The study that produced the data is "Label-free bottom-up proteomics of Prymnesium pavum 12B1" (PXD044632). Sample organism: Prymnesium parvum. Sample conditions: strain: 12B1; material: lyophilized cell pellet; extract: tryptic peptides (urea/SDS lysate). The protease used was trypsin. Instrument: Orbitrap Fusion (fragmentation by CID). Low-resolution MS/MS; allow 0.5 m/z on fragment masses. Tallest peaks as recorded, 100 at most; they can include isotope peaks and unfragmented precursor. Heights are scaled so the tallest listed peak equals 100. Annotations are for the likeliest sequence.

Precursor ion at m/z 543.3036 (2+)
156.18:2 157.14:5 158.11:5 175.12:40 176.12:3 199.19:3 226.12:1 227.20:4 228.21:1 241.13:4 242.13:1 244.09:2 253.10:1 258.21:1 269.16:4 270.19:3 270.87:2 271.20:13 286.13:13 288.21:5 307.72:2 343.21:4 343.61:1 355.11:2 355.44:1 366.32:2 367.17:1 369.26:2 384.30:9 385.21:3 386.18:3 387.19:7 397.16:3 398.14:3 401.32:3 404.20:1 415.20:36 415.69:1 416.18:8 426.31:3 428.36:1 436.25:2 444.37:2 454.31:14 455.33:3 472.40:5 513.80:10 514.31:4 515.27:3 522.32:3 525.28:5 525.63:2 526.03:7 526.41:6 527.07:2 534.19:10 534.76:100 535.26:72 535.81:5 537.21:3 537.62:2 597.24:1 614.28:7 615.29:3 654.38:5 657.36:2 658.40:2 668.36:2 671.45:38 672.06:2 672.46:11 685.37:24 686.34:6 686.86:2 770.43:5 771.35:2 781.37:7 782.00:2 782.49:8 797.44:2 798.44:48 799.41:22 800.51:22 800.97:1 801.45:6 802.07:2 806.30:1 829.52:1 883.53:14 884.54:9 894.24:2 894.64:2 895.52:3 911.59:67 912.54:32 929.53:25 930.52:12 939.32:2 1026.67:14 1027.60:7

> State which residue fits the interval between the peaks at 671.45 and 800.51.
The step is 129.06; glutamate (E) has residue mass 129.04 and matches it.

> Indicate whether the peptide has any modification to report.
No modifications to list.

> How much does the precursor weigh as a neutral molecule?
Computed: 1084.593 Da. Method: (m/z − 1.00728) × 2.

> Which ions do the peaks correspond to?
- y1, 175.12
- y2, 288.21
- y3, 401.32
- y4, 472.40
- y6, 671.45
- y7, 800.51
- y8, 929.53
- b2, 286.13
- b3, 415.20
- b5, 614.28
- b6, 685.37
- b7, 798.44
- b8, 911.59
- y1-H2O, 157.14
- y1-NH3, 158.11
- y2-NH3, 271.20
- y3-NH3, 384.30
- y4-H2O, 454.31
- y5-NH3, 526.41
- y6-NH3, 654.38
- y7-H2O, 782.49
- b2-NH3, 269.16
- b3-H2O, 397.16
- b4-H2O, 525.28
- b7-NH3, 781.37
- a3, 387.19
- a6, 657.36
- a7, 770.43
- a8, 883.53
- precursor-H2O²⁺, 534.76
- precursor-NH3²⁺, 535.26
- y3-NH3 M+1, 385.21
- b5 M+1, 615.29
- b6 M+1, 686.34
- b7 M+1, 799.41
- b8 M+1, 912.54
- y8 M+1, 930.52

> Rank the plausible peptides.
REEQAALLR, very strong